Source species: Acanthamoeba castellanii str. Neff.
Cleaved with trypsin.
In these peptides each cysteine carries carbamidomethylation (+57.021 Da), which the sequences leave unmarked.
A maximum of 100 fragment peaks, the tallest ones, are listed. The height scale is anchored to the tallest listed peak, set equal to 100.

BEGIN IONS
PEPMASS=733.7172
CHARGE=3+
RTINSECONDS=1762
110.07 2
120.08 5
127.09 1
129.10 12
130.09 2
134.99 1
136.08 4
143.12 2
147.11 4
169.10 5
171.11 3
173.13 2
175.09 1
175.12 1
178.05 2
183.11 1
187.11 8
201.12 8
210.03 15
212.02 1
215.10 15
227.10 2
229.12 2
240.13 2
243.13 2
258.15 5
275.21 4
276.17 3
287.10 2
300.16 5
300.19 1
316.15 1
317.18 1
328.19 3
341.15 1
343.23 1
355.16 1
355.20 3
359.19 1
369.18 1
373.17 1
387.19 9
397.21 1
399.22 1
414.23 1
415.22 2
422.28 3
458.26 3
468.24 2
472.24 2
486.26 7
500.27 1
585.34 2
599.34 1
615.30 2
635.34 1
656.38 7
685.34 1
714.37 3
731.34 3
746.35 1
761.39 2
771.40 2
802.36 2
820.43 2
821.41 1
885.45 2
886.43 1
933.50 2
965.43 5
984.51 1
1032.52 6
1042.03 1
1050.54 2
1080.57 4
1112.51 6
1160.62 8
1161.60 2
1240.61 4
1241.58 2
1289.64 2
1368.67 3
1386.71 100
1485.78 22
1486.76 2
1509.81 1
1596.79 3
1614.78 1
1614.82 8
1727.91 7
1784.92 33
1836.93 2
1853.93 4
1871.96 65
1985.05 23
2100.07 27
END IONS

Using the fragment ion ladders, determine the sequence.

Precursor (3+) at m/z 733.7172: neutral mass 2198.130 Da.

The y-ion series, read from the C-terminus, with a start of 19.018 (water plus a proton):
y1 147.11: +128.09 = K
y2 275.21: +128.10 = K
y3 422.28: +147.07 = F
y5 656.38: +234.10 = possibly A + Y, or F + S, or H + P
y6 771.40: +115.02 = D
y7 885.45: +114.05 = N
y8 1032.52: +147.07 = F
y9 1160.62: +128.10 = K
y11 1386.71: +226.09 = possibly E + P
y12 1485.78: +99.07 = V
y13 1614.82: +129.04 = E
y14 1727.91: +113.09 = L/I
y15 1784.92: +57.01 = G
y16 1871.96: +87.04 = S
y17 1985.05: +113.09 = L/I
y18 2100.07: +115.02 = D
MH+ - last y ion: 99.07 = V

b series, N-terminal residue first, counted from a proton (1.007):
b2 215.10: +214.09 = possibly D + V
b3 328.19: +113.09 = L/I
b4 415.22: +87.03 = S
b5 472.24: +57.02 = G
b7 714.37: +242.13 = possibly E + L/I, or K + N

Reading, N- to C-terminus: VDLSGLEV<gap 226.09>KFND<gap 234.10>FKK (unresolved stretches are given as masses). L stands for leucine or isoleucine, which have the same mass.

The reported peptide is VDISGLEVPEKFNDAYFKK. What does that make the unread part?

PE accounts for the 226.09 gap (calc. 226.095).
AY accounts for the 234.10 gap (calc. 234.100).
The whole peptide comes to 2198.126 Da, against 2198.130 measured.

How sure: very strong, 99%
Identified fragments:
y11 1386.71
y16 1871.96
y15 1784.92
y18 2100.07
y17 1985.05
y12 1485.78
b2 215.10
y1-H2O 129.10
int. SGLE 387.19
a2 187.11
y13 1614.82
y9 1160.62
int. IS 201.12
y5 656.38
y14 1727.91
y8 1032.52
int. EK 258.15
int. GLE 300.16
F immonium 120.08
y1 147.11
Y immonium 136.08
y2 275.21
b7 714.37
int. GL 171.11
y3 422.28
int. PEK 355.20
b15-H2O 1596.79
int. PEKFND 731.34
b3 328.19
int. KF 276.17
int. DI 229.12
y7 885.45
y1-NH3 130.09
int. LE 243.13
b4 415.22
int. IS-CO 173.13
int. GL-CO 143.12
int. PE 227.10
y18^2 1050.54
b5 472.24
y6 771.40
int. EK-H2O 240.13
int. DIS 316.15
int. DISG 373.17
y11-NH3^2 685.34
int. IS-H2O 183.11
int. GLEV 399.22
y17-NH3^2 984.51
y18-NH3^2 1042.03
a3 300.19
b4-H2O 397.21